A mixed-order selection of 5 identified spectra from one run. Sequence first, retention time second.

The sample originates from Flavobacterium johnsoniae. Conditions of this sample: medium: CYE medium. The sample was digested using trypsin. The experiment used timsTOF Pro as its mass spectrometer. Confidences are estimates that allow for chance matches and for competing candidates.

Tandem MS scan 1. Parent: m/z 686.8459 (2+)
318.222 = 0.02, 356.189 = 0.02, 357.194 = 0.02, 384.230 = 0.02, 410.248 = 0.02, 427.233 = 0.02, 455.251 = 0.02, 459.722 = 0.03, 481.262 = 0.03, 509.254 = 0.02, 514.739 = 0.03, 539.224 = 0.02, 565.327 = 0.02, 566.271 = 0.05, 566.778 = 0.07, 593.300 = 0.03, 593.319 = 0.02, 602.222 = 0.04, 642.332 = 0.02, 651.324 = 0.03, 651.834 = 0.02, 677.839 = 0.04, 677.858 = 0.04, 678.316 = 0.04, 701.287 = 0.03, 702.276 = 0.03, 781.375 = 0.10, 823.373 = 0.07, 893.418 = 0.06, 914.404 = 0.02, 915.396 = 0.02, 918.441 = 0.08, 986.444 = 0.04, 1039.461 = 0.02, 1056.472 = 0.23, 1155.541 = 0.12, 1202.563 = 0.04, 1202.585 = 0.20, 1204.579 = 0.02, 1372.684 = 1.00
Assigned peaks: 356.19 [b(4)] | 459.72 [y(8) 2+] | 509.25 [y(9) 2+] | 566.27 [y(10) 2+] | 642.33 [b(12) 2+] | 651.32 [y(12) 2+] | 677.84 [p-H2O 2+] | 781.38 [y(7)] | 893.42 [b(9)] | 918.44 [y(8)] | 1039.46 [b(10)-NH3] | 1056.47 [b(10)] | 1155.54 [b(11)] | 1202.59 [y(11)] | 1372.68 [p]
Rank 1: AVANVHDDAYVKA (almost certain, 99%)
Elution time: 22.3 minutes

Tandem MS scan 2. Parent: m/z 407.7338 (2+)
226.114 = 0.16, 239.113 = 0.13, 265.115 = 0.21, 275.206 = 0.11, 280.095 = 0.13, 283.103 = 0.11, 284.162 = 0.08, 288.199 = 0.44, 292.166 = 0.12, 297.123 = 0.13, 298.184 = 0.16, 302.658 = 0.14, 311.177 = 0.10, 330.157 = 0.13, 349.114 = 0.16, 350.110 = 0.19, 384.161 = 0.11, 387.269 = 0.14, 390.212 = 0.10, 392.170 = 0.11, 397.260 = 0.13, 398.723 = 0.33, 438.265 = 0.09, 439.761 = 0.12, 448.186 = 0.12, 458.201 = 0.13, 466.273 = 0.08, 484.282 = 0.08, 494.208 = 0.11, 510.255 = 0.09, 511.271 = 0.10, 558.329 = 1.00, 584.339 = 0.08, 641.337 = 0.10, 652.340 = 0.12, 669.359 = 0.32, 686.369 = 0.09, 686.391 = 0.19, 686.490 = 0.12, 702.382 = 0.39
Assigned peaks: 239.11 [b(2)-H2O] | 288.20 [y(2)] | 297.12 [b(3)-NH3] | 387.27 [y(3)] | 398.72 [p-H2O 2+] | 484.28 [y(4)-NH3] | 558.33 [y(5)] | 669.36 [y(6)-NH3] | 686.39 [y(6)]
Rank 1: QQGNVLR (highly likely, 90%)
Elution time: 8.3 minutes

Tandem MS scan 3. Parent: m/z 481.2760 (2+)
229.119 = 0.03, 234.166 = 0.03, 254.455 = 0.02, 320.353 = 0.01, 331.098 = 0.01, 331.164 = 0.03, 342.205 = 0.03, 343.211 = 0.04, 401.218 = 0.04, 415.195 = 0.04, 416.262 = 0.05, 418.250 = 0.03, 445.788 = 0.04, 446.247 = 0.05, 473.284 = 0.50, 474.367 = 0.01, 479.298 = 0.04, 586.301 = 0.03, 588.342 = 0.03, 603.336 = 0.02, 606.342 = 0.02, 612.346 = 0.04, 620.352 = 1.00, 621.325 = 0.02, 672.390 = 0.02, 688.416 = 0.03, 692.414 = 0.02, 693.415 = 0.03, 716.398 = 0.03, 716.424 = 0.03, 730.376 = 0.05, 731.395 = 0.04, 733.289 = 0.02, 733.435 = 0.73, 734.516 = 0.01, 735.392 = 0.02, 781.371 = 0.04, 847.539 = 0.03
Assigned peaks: 229.12 [b(2)] | 342.21 [b(3)] | 416.26 [y(3)] | 473.28 [y(4)] | 603.34 [y(5)-NH3] | 620.35 [y(5)] | 733.44 [y(6)]
Rank 1: DILFGQLR (almost certain, 99%)
Elution time: 67.3 minutes

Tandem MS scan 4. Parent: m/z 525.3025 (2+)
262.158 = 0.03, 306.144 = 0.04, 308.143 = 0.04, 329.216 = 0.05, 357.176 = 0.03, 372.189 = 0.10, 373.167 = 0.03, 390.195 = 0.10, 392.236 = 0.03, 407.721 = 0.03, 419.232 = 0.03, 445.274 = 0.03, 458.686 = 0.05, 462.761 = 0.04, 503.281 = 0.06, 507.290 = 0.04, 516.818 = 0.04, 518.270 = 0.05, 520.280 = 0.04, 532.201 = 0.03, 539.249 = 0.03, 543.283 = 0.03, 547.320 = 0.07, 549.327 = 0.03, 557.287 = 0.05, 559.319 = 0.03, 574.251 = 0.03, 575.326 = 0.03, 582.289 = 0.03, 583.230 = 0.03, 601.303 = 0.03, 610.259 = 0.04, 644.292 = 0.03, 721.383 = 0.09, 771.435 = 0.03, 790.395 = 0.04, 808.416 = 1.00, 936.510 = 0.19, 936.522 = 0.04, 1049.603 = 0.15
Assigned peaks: 306.14 [internal SFA] | 329.22 [b(3)] | 357.18 [internal IEN] | 372.19 [y(3)-H2O] | 373.17 [y(3)-NH3] | 390.20 [y(3)] | 503.28 [y(4)] | 547.32 [b(5)] | 557.29 [y(5)-NH3] | 721.38 [y(6)] | 771.44 [b(7)-H2O] | 808.42 [y(7)] | 936.51 [y(8)]
Rank 1: LKSFAIENK (almost certain, 99%)
Elution time: 23.6 minutes

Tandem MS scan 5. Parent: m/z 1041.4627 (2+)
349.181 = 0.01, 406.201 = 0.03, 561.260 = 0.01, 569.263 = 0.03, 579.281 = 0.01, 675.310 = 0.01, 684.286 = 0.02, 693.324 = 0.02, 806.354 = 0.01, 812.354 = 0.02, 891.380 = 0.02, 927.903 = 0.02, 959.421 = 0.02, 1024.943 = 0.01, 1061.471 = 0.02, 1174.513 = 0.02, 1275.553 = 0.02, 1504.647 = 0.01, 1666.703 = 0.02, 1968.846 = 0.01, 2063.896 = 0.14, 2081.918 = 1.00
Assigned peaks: 349.18 [y(3)] | 406.20 [y(4)] | 561.26 [b(5)-H2O] | 569.26 [y(5)] | 579.28 [b(5)] | 675.31 [b(6)-H2O] | 684.29 [y(6)] | 693.32 [b(6)] | 812.35 [y(7)] | 891.38 [b(8)-NH3] | 927.90 [y(16) 2+] | 959.42 [y(8)] | 1174.51 [y(10)] | 1275.55 [y(11)] | 1666.70 [y(14)] | 1968.85 [y(17)] | 2081.92 [p]
Rank 1: LNTSYNNTNTFQDYGSSR (almost certain, 99%)
Elution time: 39.4 minutes